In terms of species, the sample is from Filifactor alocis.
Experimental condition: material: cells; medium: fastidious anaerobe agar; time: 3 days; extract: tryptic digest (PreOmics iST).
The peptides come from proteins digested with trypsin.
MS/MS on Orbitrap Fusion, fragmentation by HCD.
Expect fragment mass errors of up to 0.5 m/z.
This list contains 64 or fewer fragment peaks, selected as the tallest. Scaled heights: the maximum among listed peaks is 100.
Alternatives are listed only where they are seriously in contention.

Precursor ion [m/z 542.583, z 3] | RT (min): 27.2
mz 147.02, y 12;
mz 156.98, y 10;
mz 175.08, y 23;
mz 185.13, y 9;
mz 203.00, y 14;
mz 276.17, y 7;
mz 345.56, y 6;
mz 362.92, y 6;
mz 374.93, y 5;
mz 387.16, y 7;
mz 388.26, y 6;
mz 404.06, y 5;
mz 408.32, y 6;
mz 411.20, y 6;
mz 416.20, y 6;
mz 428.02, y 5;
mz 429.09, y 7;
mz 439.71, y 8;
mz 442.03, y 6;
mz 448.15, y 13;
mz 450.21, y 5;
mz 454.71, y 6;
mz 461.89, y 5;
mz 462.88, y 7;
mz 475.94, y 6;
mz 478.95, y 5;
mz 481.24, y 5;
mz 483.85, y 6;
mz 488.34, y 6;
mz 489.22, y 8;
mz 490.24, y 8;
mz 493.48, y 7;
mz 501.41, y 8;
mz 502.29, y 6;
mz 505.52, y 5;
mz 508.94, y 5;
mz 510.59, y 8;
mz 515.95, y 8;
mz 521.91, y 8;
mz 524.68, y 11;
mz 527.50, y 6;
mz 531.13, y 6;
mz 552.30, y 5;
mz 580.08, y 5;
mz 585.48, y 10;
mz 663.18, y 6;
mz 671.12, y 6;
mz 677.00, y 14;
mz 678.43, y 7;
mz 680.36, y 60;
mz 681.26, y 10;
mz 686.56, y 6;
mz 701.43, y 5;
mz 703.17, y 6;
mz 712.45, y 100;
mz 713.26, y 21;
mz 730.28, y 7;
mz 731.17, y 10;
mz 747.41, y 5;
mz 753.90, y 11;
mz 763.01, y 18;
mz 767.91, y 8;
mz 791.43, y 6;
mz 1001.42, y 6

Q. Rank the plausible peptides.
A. TTAERLDSAEEM(ox)EK, 0.99

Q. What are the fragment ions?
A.
* 147.02 = y1
* 175.08 = a2
* 185.13 = b2-H2O
* 203.00 = b2
* 276.17 = y2
* 552.30 = y4
* 663.18 = y5-H2O
* 677.00 = y11 2+
* 712.45 = y12 2+
* 731.17 = b13-H2O 2+
* 753.90 = y13-H2O 2+
* 763.01 = y13 2+